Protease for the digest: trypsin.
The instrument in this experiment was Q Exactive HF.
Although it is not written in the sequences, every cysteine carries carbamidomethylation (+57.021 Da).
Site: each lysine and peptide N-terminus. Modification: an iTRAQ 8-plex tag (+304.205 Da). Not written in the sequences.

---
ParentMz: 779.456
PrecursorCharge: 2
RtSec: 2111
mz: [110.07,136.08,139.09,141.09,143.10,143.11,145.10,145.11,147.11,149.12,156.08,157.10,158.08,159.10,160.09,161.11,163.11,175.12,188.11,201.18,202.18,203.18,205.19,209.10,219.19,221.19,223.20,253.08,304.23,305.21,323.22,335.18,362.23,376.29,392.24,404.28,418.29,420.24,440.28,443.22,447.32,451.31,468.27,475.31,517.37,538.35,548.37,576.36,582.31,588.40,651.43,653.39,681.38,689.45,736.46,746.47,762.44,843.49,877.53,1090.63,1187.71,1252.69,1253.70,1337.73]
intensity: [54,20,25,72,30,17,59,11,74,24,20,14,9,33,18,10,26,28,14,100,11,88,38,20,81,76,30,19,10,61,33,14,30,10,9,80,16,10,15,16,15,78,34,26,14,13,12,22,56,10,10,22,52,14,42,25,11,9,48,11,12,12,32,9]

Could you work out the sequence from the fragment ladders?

The precursor is at m/z 779.456, its charge is 2+, and its neutral mass is 1556.897 Da.

The y series is read from the C-terminus and starts from water plus a proton (19.018):
y1 451.31: +432.29 = K(+304.21)
y2 538.35: +87.04 = S
y3 651.43: +113.08 = L/I
y5 877.53: +226.10 = a gap (could be E + P, in either order)
y7 1090.63: +213.10 = a gap (could be N + V, in either order)
Last y -> MH+ (whole peptide): 467.27 = Y with the terminal +304.21

From a start of one proton (1.007), the b ions read from the N-terminal end:
b1 468.27: +467.26 = Y with the terminal +304.21
b2 582.31: +114.04 = N
b3 681.38: +99.07 = V

That gives YNV<gap 226.10>LSK; these steps do not settle the rest. Each L may be isoleucine.

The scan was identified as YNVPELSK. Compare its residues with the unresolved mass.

The gap of 226.10 is PE, calculated 226.095.
Its calculated mass is 1556.902 Da, and the precursor gives 1556.897.

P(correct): 99%
Marked peaks:
Y immonium 136.08
whole tag 305.21
a1 440.28
y1 451.31
b1 468.27
y2 538.35
b2 582.31
y3 651.43
a3 653.39
b3 681.38
y5 877.53
y7 1090.63